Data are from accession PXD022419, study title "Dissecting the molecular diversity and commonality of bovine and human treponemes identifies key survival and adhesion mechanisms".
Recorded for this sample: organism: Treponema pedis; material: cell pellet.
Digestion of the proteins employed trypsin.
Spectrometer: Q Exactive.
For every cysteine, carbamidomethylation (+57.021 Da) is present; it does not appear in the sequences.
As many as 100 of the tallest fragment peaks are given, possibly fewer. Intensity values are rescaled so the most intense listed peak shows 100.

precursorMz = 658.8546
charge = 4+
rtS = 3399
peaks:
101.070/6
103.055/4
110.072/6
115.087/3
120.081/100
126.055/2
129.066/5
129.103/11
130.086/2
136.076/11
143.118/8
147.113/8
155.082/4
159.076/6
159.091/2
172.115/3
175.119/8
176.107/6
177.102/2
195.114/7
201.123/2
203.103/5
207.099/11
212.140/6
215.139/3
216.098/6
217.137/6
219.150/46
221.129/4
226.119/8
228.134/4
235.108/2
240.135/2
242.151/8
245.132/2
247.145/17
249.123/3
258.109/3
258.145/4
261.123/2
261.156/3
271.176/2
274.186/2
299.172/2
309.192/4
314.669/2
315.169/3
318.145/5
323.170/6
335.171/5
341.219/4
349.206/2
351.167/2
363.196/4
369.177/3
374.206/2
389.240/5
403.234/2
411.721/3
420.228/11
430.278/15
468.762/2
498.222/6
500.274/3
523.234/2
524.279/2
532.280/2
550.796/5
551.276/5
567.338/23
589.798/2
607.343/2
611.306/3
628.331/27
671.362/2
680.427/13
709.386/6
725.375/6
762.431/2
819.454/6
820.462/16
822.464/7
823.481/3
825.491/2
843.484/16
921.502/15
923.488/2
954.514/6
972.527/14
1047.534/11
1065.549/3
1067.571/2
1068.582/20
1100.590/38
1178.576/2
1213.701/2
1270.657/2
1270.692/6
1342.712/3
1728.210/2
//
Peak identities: 175.119 y1, 274.186 y2, 430.278 y4, 567.338 y5, 680.427 y6, 843.484 y7, 972.527 y8, 1100.590 y10, 550.796 y10^2+, 607.343 y11^2+, 1270.692 y12, 671.362 y13^2+, 954.514 y18^2+, 258.145 b2, 500.274 b4, 628.331 b5, 314.669 b5^2+, 725.375 b6, 363.196 b6^2+, 411.721 b7^2+, 524.279 b9^2+, 1178.576 b10, 589.798 b10^2+, 240.135 b2-18, 369.177 b3-18, 611.306 b5-17, 228.134 internal-GIG, 242.151 internal-IAG, 258.109 internal-GAE, 299.172 internal-AGIG, 323.170 internal-QPP, 420.228 internal-QPPP, 101.070 imm Q, 110.072 imm H, 136.076 imm Y
Proposed sequence: KEEIQPPPQMIAGIGAEYIHGVVR
Match probability: 0.99
Molecular formula: C118H190N32O34S
Calculated monoisotopic mass: 2631.3843 Da
Mass error: +1.9 ppm
Share of listed intensity explained: 37%
Bond coverage: 18 of 23
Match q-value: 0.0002
Observed mass: 2631.389 Da
Order not fixed by the main ion series: K1-E2, E3-I4, P8-Q9, G15-A16, G21-V22